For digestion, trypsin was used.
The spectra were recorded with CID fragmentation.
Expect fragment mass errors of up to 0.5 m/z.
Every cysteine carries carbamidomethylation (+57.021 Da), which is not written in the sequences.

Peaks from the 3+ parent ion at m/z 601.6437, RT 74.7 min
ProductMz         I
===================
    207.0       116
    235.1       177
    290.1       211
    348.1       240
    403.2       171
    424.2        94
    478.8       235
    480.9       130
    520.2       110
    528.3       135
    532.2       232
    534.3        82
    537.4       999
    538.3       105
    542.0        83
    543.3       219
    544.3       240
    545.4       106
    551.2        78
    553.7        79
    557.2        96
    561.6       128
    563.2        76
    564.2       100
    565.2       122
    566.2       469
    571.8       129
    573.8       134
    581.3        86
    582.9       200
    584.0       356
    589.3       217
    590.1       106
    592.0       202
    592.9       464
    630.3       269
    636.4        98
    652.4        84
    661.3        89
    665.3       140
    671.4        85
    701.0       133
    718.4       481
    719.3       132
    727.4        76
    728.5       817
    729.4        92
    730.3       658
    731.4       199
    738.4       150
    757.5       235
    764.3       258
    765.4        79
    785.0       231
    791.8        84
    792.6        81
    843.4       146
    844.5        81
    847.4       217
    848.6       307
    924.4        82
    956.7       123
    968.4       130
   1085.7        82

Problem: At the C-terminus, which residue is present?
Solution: Arginine (R).

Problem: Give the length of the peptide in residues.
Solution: It contains 16 residues.

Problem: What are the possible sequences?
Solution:
  AYLPVGELLEGEEIDR (0.99)

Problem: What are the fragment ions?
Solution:
mz,ion
537.4,y9++
728.5,y13++
730.3,b7+
718.4,y6+
592.9,y10-H2O++
630.3,y11++
348.1,b3+
544.3,b5+
757.5,b14++
478.8,b9++
532.2,y4+
785.0,y14++
543.3,b10++
847.4,y7+
290.1,y2+
731.4,b7+ iso1
235.1,b2+
403.2,y3+
843.4,b8+
701.0,b13++
719.3,y6+ iso1
480.9,y8++
571.8,b11++
956.7,b9+
207.0,a2+
545.4,b5+ iso1
636.4,b12++
424.2,y7++
661.3,y5+
1085.7,b10+
534.3,b10-H2O++
844.5,b8+ iso1

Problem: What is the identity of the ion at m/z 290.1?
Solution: Ion: y2+. m/z: 290.1. Corresponds to the last 2 residues (DR), charge 1+.

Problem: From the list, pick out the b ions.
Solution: b2, b3, b5, b7, b8, b9, b10, b11, b12, b13 and b14.

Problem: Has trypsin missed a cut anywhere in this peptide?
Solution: Count: 0.

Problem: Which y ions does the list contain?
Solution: y2, y3, y4, y5, y6, y7, y8, y9, y11, y13 and y14.